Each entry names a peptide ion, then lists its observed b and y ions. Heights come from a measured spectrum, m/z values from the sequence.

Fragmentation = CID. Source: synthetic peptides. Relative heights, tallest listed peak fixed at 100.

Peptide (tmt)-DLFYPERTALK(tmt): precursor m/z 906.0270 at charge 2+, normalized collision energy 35
peak_mz=1466.86 ab=3 assignment=y10
peak_mz=1435.78 ab=5 assignment=b10
peak_mz=1353.77 ab=5 assignment=y9
peak_mz=1251.66 ab=1 assignment=b8
peak_mz=1206.70 ab=6 assignment=y8
peak_mz=1150.61 ab=2 assignment=b7
peak_mz=1043.64 ab=13 assignment=y7
peak_mz=994.51 ab=5 assignment=b6
peak_mz=865.47 ab=1 assignment=b5
peak_mz=817.55 ab=7 assignment=y5
peak_mz=768.41 ab=10 assignment=b4
peak_mz=733.93 ab=100 assignment=y10^2
peak_mz=718.39 ab=5 assignment=b10^2
peak_mz=677.39 ab=2 assignment=y9^2
peak_mz=661.44 ab=5 assignment=y4
peak_mz=605.35 ab=8 assignment=b3
peak_mz=603.86 ab=2 assignment=y8^2
peak_mz=560.40 ab=3 assignment=y3
peak_mz=522.32 ab=2 assignment=y7^2
peak_mz=489.36 ab=2 assignment=y2
peak_mz=458.28 ab=4 assignment=b2
peak_mz=409.28 ab=1 assignment=y5^2
peak_mz=376.28 ab=3 assignment=y1
peak_mz=345.20 ab=5 assignment=b1

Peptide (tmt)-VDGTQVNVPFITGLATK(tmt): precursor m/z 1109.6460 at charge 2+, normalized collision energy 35
peak_mz=1890.05 ab=5 assignment=y16
peak_mz=1843.02 ab=3 assignment=b16
peak_mz=1775.03 ab=14 assignment=y15
peak_mz=1741.97 ab=3 assignment=b15
peak_mz=1670.93 ab=5 assignment=b14
peak_mz=1616.96 ab=3 assignment=y13
peak_mz=1557.85 ab=2 assignment=b13
peak_mz=1500.83 ab=2 assignment=b12
peak_mz=1488.90 ab=8 assignment=y12
peak_mz=1399.78 ab=9 assignment=b11
peak_mz=1389.83 ab=21 assignment=y11
peak_mz=1286.69 ab=6 assignment=b10
peak_mz=1275.79 ab=11 assignment=y10
peak_mz=1176.72 ab=100 assignment=y9
peak_mz=1139.63 ab=1 assignment=b9
peak_mz=1079.67 ab=7 assignment=y8
peak_mz=1042.57 ab=74 assignment=b8
peak_mz=945.53 ab=1 assignment=y16^2
peak_mz=943.50 ab=40 assignment=b7
peak_mz=932.60 ab=9 assignment=y7
peak_mz=829.46 ab=19 assignment=b6
peak_mz=819.51 ab=22 assignment=y6
peak_mz=730.39 ab=23 assignment=b5
peak_mz=718.47 ab=12 assignment=y5
peak_mz=661.44 ab=2 assignment=y4
peak_mz=602.33 ab=6 assignment=b4
peak_mz=548.36 ab=12 assignment=y3
peak_mz=501.29 ab=3 assignment=b3
peak_mz=477.32 ab=9 assignment=y2
peak_mz=444.27 ab=21 assignment=b2
peak_mz=376.28 ab=5 assignment=y1
peak_mz=329.24 ab=1 assignment=b1

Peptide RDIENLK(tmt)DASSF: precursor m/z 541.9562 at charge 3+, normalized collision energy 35
peak_mz=883.47 ab=2 assignment=y6
peak_mz=741.39 ab=1 assignment=b6
peak_mz=734.38 ab=13 assignment=y11^2
peak_mz=729.89 ab=88 assignment=b11^2
peak_mz=686.38 ab=100 assignment=b10^2
peak_mz=642.86 ab=92 assignment=b9^2
peak_mz=628.30 ab=4 assignment=b5
peak_mz=620.32 ab=1 assignment=y9^2
peak_mz=607.34 ab=21 assignment=b8^2
peak_mz=555.80 ab=3 assignment=y8^2
peak_mz=549.83 ab=29 assignment=b7^2
peak_mz=526.21 ab=19 assignment=y5
peak_mz=514.26 ab=8 assignment=b4
peak_mz=498.78 ab=8 assignment=y7^2
peak_mz=442.24 ab=3 assignment=y6^2
peak_mz=411.19 ab=3 assignment=y4
peak_mz=385.22 ab=2 assignment=b3
peak_mz=371.20 ab=2 assignment=b6^2
peak_mz=340.15 ab=20 assignment=y3
peak_mz=253.12 ab=30 assignment=y2
peak_mz=166.09 ab=10 assignment=y1

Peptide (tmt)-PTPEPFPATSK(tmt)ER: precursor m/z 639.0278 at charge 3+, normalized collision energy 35
peak_mz=1261.71 ab=7 assignment=y9
peak_mz=1164.66 ab=2 assignment=y8
peak_mz=1017.59 ab=31 assignment=y7
peak_mz=920.54 ab=5 assignment=y6
peak_mz=898.49 ab=29 assignment=b6
peak_mz=870.98 ab=60 assignment=b12^2
peak_mz=849.50 ab=14 assignment=y5
peak_mz=806.46 ab=10 assignment=b11^2
peak_mz=794.93 ab=16 assignment=y12^2
peak_mz=748.45 ab=5 assignment=y4
peak_mz=744.41 ab=78 assignment=y11^2
peak_mz=661.42 ab=2 assignment=y3
peak_mz=654.37 ab=95 assignment=b4
peak_mz=631.36 ab=100 assignment=y9^2
peak_mz=582.83 ab=5 assignment=y8^2
peak_mz=525.32 ab=3 assignment=b3
peak_mz=509.30 ab=72 assignment=y7^2
peak_mz=428.27 ab=26 assignment=b2
peak_mz=425.25 ab=5 assignment=y5^2
peak_mz=374.73 ab=2 assignment=y4^2
peak_mz=304.16 ab=5 assignment=y2

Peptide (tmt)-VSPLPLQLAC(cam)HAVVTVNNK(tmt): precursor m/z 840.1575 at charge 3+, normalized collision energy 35
peak_mz=1441.78 ab=2 assignment=y11
peak_mz=1370.74 ab=3 assignment=y10
peak_mz=1308.75 ab=15 assignment=b10
peak_mz=1210.71 ab=8 assignment=y9
peak_mz=1148.72 ab=18 assignment=b9
peak_mz=1095.62 ab=11 assignment=y18^2
peak_mz=1077.69 ab=6 assignment=b8
peak_mz=1073.65 ab=26 assignment=y8
peak_mz=1072.10 ab=8 assignment=b18^2
peak_mz=1052.10 ab=8 assignment=y17^2
peak_mz=1015.08 ab=6 assignment=b17^2
peak_mz=1003.57 ab=15 assignment=y16^2
peak_mz=1002.61 ab=44 assignment=y7
peak_mz=964.60 ab=90 assignment=b7
peak_mz=958.06 ab=2 assignment=b16^2
peak_mz=947.03 ab=6 assignment=y15^2
peak_mz=908.52 ab=3 assignment=b15^2
peak_mz=903.55 ab=58 assignment=y6
peak_mz=898.51 ab=10 assignment=y14^2
peak_mz=858.00 ab=39 assignment=b14^2
peak_mz=808.46 ab=100 assignment=b13^2
peak_mz=804.48 ab=56 assignment=y5
peak_mz=777.93 ab=10 assignment=y12^2
peak_mz=758.93 ab=94 assignment=b12^2
peak_mz=723.46 ab=48 assignment=b5
peak_mz=721.39 ab=13 assignment=y11^2
peak_mz=703.43 ab=19 assignment=y4
peak_mz=685.87 ab=5 assignment=y10^2
peak_mz=626.41 ab=31 assignment=b4
peak_mz=605.86 ab=13 assignment=y9^2
peak_mz=604.36 ab=26 assignment=y3
peak_mz=513.32 ab=5 assignment=b3
peak_mz=501.81 ab=3 assignment=y7^2
peak_mz=490.32 ab=6 assignment=y2
peak_mz=416.27 ab=8 assignment=b2
peak_mz=376.28 ab=63 assignment=y1
peak_mz=329.24 ab=15 assignment=b1
peak_mz=302.68 ab=3 assignment=y3^2

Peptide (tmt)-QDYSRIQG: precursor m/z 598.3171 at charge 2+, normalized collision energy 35
peak_mz=992.54 ab=1 assignment=b6
peak_mz=879.45 ab=2 assignment=b5
peak_mz=838.41 ab=21 assignment=y7
peak_mz=723.35 ab=94 assignment=b4
peak_mz=636.32 ab=17 assignment=b3
peak_mz=560.32 ab=23 assignment=y5
peak_mz=496.77 ab=8 assignment=b6^2
peak_mz=473.26 ab=100 assignment=b2
peak_mz=440.23 ab=25 assignment=b5^2
peak_mz=358.23 ab=15 assignment=b1
peak_mz=317.18 ab=1 assignment=y3
peak_mz=204.10 ab=2 assignment=y2

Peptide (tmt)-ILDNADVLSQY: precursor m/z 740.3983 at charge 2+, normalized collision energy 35
peak_mz=1170.66 ab=36 assignment=b9
peak_mz=1137.54 ab=3 assignment=y10
peak_mz=1083.62 ab=100 assignment=b8
peak_mz=1024.46 ab=3 assignment=y9
peak_mz=970.54 ab=99 assignment=b7
peak_mz=871.47 ab=27 assignment=b6
peak_mz=756.45 ab=8 assignment=b5
peak_mz=724.35 ab=4 assignment=y6
peak_mz=685.41 ab=3 assignment=b4
peak_mz=609.32 ab=5 assignment=y5
peak_mz=571.37 ab=4 assignment=b3
peak_mz=510.26 ab=23 assignment=y4
peak_mz=456.34 ab=4 assignment=b2
peak_mz=397.17 ab=29 assignment=y3
peak_mz=343.25 ab=3 assignment=b1
peak_mz=310.14 ab=14 assignment=y2

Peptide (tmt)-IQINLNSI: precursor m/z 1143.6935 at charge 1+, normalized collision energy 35
peak_mz=1012.60 ab=67 assignment=b7
peak_mz=925.57 ab=100 assignment=b6
peak_mz=811.52 ab=81 assignment=b5
peak_mz=801.45 ab=5 assignment=y7
peak_mz=698.44 ab=83 assignment=b4
peak_mz=584.40 ab=45 assignment=b3
peak_mz=471.31 ab=48 assignment=b2
peak_mz=343.25 ab=9 assignment=b1

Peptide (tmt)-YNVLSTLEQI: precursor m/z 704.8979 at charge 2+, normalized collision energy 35
peak_mz=1277.69 ab=2 assignment=b9
peak_mz=1149.64 ab=55 assignment=b8
peak_mz=1020.59 ab=75 assignment=b7
peak_mz=1016.56 ab=1 assignment=y9
peak_mz=907.51 ab=40 assignment=b6
peak_mz=902.52 ab=2 assignment=y8
peak_mz=806.46 ab=35 assignment=b5
peak_mz=803.45 ab=7 assignment=y7
peak_mz=719.43 ab=59 assignment=b4
peak_mz=690.37 ab=26 assignment=y6
peak_mz=606.34 ab=22 assignment=b3
peak_mz=603.33 ab=16 assignment=y5
peak_mz=507.28 ab=3 assignment=b2
peak_mz=502.29 ab=100 assignment=y4
peak_mz=393.23 ab=1 assignment=b1
peak_mz=389.20 ab=9 assignment=y3
peak_mz=260.16 ab=13 assignment=y2

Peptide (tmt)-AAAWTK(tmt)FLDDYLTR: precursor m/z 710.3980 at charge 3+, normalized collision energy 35
peak_mz=1042.52 ab=3 assignment=y8
peak_mz=978.04 ab=10 assignment=b13^2
peak_mz=927.51 ab=12 assignment=b12^2
peak_mz=914.99 ab=8 assignment=y13^2
peak_mz=895.45 ab=6 assignment=y7
peak_mz=879.47 ab=7 assignment=y12^2
peak_mz=870.97 ab=19 assignment=b11^2
peak_mz=843.96 ab=7 assignment=y11^2
peak_mz=789.44 ab=100 assignment=b10^2
peak_mz=782.37 ab=3 assignment=y6
peak_mz=750.92 ab=5 assignment=y10^2
peak_mz=731.93 ab=59 assignment=b9^2
peak_mz=730.41 ab=2 assignment=b5
peak_mz=700.39 ab=3 assignment=y9^2
peak_mz=674.41 ab=7 assignment=b8^2
peak_mz=667.34 ab=30 assignment=y5
peak_mz=629.36 ab=4 assignment=b4
peak_mz=617.87 ab=7 assignment=b7^2
peak_mz=552.31 ab=47 assignment=y4
peak_mz=544.34 ab=8 assignment=b6^2
peak_mz=521.76 ab=2 assignment=y8^2
peak_mz=443.28 ab=5 assignment=b3
peak_mz=372.24 ab=4 assignment=b2
peak_mz=301.21 ab=5 assignment=b1

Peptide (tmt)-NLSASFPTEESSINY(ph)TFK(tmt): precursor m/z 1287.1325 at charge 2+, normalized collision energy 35
peak_mz=1958.90 ab=16 assignment=y14
peak_mz=1949.87 ab=6 assignment=b15
peak_mz=1871.87 ab=9 assignment=y13
peak_mz=1724.80 ab=100 assignment=y12
peak_mz=1706.84 ab=27 assignment=b14
peak_mz=1627.75 ab=17 assignment=y11
peak_mz=1592.80 ab=10 assignment=b13
peak_mz=1526.70 ab=4 assignment=y10
peak_mz=1479.72 ab=8 assignment=b12
peak_mz=1397.66 ab=7 assignment=y9
peak_mz=1392.68 ab=11 assignment=b11
peak_mz=1305.65 ab=21 assignment=b10
peak_mz=1268.61 ab=85 assignment=y8
peak_mz=1181.58 ab=25 assignment=y7
peak_mz=1176.61 ab=32 assignment=b9
peak_mz=1115.53 ab=7 assignment=y17^2
peak_mz=1094.55 ab=15 assignment=y6
peak_mz=1058.99 ab=3 assignment=y16^2
peak_mz=1047.57 ab=11 assignment=b8
peak_mz=1015.47 ab=3 assignment=y15^2
peak_mz=981.46 ab=34 assignment=y5
peak_mz=979.95 ab=2 assignment=y14^2
peak_mz=946.52 ab=4 assignment=b7
peak_mz=867.42 ab=11 assignment=y4
peak_mz=862.90 ab=3 assignment=y12^2
peak_mz=849.47 ab=71 assignment=b6
peak_mz=814.38 ab=2 assignment=y11^2
peak_mz=702.40 ab=46 assignment=b5
peak_mz=699.33 ab=1 assignment=y9^2
peak_mz=624.39 ab=15 assignment=y3
peak_mz=615.37 ab=28 assignment=b4
peak_mz=544.33 ab=29 assignment=b3
peak_mz=523.34 ab=11 assignment=y2
peak_mz=457.30 ab=14 assignment=b2
peak_mz=376.28 ab=11 assignment=y1

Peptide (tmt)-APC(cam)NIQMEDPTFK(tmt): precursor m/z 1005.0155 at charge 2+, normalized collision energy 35
peak_mz=1708.82 ab=7 assignment=y12
peak_mz=1633.76 ab=2 assignment=b12
peak_mz=1486.69 ab=1 assignment=b11
peak_mz=1451.74 ab=1 assignment=y10
peak_mz=1337.70 ab=2 assignment=y9
peak_mz=1288.59 ab=65 assignment=b9
peak_mz=1224.61 ab=4 assignment=y8
peak_mz=1173.56 ab=7 assignment=b8
peak_mz=1096.55 ab=6 assignment=y7
peak_mz=1044.52 ab=3 assignment=b7
peak_mz=965.51 ab=4 assignment=y6
peak_mz=913.48 ab=6 assignment=b6
peak_mz=854.92 ab=11 assignment=y12^2
peak_mz=836.47 ab=7 assignment=y5
peak_mz=785.42 ab=6 assignment=b5
peak_mz=721.44 ab=100 assignment=y4
peak_mz=672.33 ab=5 assignment=b4
peak_mz=624.39 ab=2 assignment=y3
peak_mz=612.81 ab=1 assignment=y8^2
peak_mz=558.29 ab=1 assignment=b3
peak_mz=523.34 ab=6 assignment=y2
peak_mz=376.28 ab=6 assignment=y1
peak_mz=301.21 ab=3 assignment=b1

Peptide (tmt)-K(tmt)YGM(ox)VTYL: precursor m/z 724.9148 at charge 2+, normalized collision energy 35
peak_mz=1154.66 ab=5 assignment=b6
peak_mz=1053.62 ab=8 assignment=b5
peak_mz=954.55 ab=5 assignment=b4
peak_mz=862.40 ab=4 assignment=y7
peak_mz=807.51 ab=3 assignment=b3
peak_mz=750.49 ab=5 assignment=b2
peak_mz=659.37 ab=100 assignment=b7^2
peak_mz=587.43 ab=17 assignment=b1
peak_mz=577.84 ab=98 assignment=b6^2
peak_mz=527.31 ab=41 assignment=b5^2
peak_mz=495.28 ab=21 assignment=y4
peak_mz=477.78 ab=19 assignment=b4^2
peak_mz=396.21 ab=1 assignment=y3
peak_mz=295.17 ab=4 assignment=y2

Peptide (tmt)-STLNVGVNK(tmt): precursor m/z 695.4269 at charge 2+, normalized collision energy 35
peak_mz=1073.65 ab=16 assignment=y8
peak_mz=1014.58 ab=15 assignment=b8
peak_mz=972.60 ab=16 assignment=y7
peak_mz=900.54 ab=22 assignment=b7
peak_mz=859.52 ab=38 assignment=y6
peak_mz=801.47 ab=22 assignment=b6
peak_mz=745.48 ab=42 assignment=y5
peak_mz=744.45 ab=46 assignment=b5
peak_mz=646.41 ab=100 assignment=y4
peak_mz=645.38 ab=58 assignment=b4
peak_mz=589.39 ab=13 assignment=y3
peak_mz=531.33 ab=22 assignment=b3
peak_mz=490.32 ab=34 assignment=y2
peak_mz=418.25 ab=17 assignment=b2
peak_mz=376.28 ab=19 assignment=y1
peak_mz=317.20 ab=11 assignment=b1